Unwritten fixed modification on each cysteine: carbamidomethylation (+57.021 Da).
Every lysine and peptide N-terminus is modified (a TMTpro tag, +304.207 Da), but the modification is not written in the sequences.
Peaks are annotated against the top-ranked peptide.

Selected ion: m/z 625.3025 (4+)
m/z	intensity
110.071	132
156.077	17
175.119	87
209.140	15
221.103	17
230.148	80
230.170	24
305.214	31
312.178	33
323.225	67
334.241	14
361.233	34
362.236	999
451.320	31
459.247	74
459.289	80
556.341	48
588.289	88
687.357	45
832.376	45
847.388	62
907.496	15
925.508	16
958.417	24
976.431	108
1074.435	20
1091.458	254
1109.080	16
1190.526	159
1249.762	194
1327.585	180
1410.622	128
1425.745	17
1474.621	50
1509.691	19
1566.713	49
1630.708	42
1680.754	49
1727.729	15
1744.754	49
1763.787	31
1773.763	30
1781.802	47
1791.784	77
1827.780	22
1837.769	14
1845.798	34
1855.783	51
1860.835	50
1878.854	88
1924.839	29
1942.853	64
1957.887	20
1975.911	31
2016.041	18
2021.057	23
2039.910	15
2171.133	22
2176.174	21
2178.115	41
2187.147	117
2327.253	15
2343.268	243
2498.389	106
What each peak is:
- y1, 175.119
- y2, 312.178
- y3, 459.247
- y4, 588.289
- y5, 687.357
- y6, 847.388
- y7, 976.431
- y8, 1091.458
- y9, 1190.526
- y10, 1327.585
- y11, 1474.621
- y13, 1630.708
- y14, 1744.754
- y15, 1845.798
- y16, 1942.853
- b1, 362.236
- b2, 459.289
- b3, 556.341
- b7, 925.508
- y7-H2O, 958.417
- y8-NH3, 1074.435
- y11-CH4SO, 1410.622
- y12-CH4SO, 1509.691
- y13-CH4SO, 1566.713
- y14-CH4SO, 1680.754
- y14-NH3, 1727.729
- y15-CH4SO, 1781.802
- y15-H2O, 1827.780
- y16-CH4SO, 1878.854
- y16-H2O, 1924.839
- y17-CH4SO, 1975.911
- b7-H2O, 907.496
- a1, 334.241
- H immonium, 110.071
- tag ion, 305.214
Ranked matches:
  GPPPTNGVM(ox)HVDECVEFHR (0.99)
Monoisotopic mass: 2497.1803 Da
Precursor mass error: +0.2 ppm
Share of listed intensity explained: 69%
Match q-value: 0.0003
Protein: Cytoplasmic FMR1-interacting protein (Cyfip2, A0A0G2JT63)
Position in protein: 1135-1153
Taxon: Rattus norvegicus
Order not shown by the fragments: none

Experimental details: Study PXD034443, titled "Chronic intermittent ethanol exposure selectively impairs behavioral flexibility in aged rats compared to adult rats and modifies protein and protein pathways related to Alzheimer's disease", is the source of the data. Derived from Rattus norvegicus. Protein digestion was performed with trypsin. Tandem mass spectra were obtained on Q Exactive HF.